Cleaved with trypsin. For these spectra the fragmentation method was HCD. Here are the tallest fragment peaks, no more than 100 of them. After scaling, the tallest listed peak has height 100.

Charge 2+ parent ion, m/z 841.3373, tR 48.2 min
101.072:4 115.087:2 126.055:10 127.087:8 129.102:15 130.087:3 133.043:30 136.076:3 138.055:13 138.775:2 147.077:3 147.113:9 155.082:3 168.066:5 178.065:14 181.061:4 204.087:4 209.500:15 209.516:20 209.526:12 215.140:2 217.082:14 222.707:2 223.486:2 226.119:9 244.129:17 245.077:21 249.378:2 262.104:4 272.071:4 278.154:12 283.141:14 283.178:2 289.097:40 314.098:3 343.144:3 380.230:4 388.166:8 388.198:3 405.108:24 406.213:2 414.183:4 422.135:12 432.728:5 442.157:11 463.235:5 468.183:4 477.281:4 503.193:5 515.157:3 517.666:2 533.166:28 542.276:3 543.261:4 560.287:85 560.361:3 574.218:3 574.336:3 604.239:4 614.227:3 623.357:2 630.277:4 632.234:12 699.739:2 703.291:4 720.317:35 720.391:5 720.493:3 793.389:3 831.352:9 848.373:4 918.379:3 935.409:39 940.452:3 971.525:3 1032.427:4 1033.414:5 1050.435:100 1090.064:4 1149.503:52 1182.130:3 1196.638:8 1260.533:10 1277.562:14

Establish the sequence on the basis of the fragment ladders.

Precursor: m/z 841.3373; charge: 2+; neutral mass: 1680.660 Da.

The y ladder begins at 19.018 (water plus a proton) and is read from the C-terminus:
y1 147.113: +128.095 = K
y2 278.154: +131.041 = M
y3 406.213: +128.059 = Q
y4 463.235: +57.022 = G
y5 560.287: +97.052 = P
y6 720.317: +160.030 = C(+57.02)
y7 848.373: +128.056 = Q
y8 935.409: +87.036 = S
y9 1050.435: +115.026 = D
y10 1149.503: +99.068 = V
y11 1277.562: +128.059 = Q
Difference between MH+ and the last y ion: 404.11 = an unassigned stretch

From the N-terminus, the b series, with one proton (1.007) as its origin:
b2 245.077: +244.070 = a gap (could be D + E, or M(+15.99) + P, in either order)
b3 405.108: +160.031 = C(+57.02)
b4 533.166: +128.058 = Q
b5 632.234: +99.068 = V

From these steps alone: [gap 244.070]C[+57.0215]QVDSQC[+57.0215]PGQMK.

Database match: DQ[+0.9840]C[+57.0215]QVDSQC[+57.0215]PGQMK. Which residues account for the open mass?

The gap of 244.070 is DQ[+0.9840], calculated 244.070.
The peptide's calculated mass is 1680.654 Da.

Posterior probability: 0.99
Fragment ions:
* 147.113 = y1
* 278.154 = y2
* 406.213 = y3
* 463.235 = y4
* 560.287 = y5
* 720.317 = y6
* 848.373 = y7
* 935.409 = y8
* 1050.435 = y9
* 1149.503 = y10
* 1277.562 = y11
* 245.077 = b2
* 405.108 = b3
* 533.166 = b4
* 632.234 = b5
* 129.102 = y1-H2O
* 130.087 = y1-NH3
* 543.261 = y5-NH3
* 703.291 = y6-NH3
* 831.352 = y7-NH3
* 918.379 = y8-NH3
* 1032.427 = y9-H2O
* 1033.414 = y9-NH3
* 1260.533 = y11-NH3
* 630.277 = y11-H2O²⁺
* 515.157 = b4-H2O
* 614.227 = b5-H2O
* 217.082 = a2
* 604.239 = a5
* 127.087 = PG-CO internal
* 155.082 = PG internal
* 283.141 = PGQ internal
* 289.097 = C[+57.0215]Q internal
* 388.166 = C[+57.0215]QV internal
* 414.183 = PGQM internal
* 503.193 = C[+57.0215]QVD internal
* 101.072 = imm Q
* 133.043 = imm C(cam)